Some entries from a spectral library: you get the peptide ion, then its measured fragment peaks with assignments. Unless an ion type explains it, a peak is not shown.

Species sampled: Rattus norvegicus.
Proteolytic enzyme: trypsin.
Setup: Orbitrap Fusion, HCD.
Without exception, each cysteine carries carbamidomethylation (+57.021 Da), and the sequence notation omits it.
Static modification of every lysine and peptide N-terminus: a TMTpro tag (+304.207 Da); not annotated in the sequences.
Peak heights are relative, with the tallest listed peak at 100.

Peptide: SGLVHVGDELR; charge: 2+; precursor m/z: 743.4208
158.092 [14.5] = y1-NH3
175.119 [76.9] = y1
288.203 [70.7] = y2
305.214 [54.2] = cleaved tag
364.250 [10.0] = a1
392.246 [22.4] = b1
399.235 [11.0] = y3-H2O
399.742 [16.4] = b5(2+)
417.245 [100.0] = y3
449.268 [17.6] = b2
534.357 [14.1] = a3
535.300 [17.1] = b8(2+)
562.351 [51.7] = b3
589.293 [22.5] = y5
599.822 [18.7] = b9(2+)
633.423 [10.8] = a4
661.419 [57.0] = b4
688.361 [17.7] = y6
798.478 [20.9] = b5
808.392 [14.9] = y7-NH3
825.420 [29.8] = y7
924.489 [8.9] = y8
1069.590 [11.5] = b8
1094.593 [19.4] = y10
1198.634 [9.6] = b9
Assignment confidence: 0.99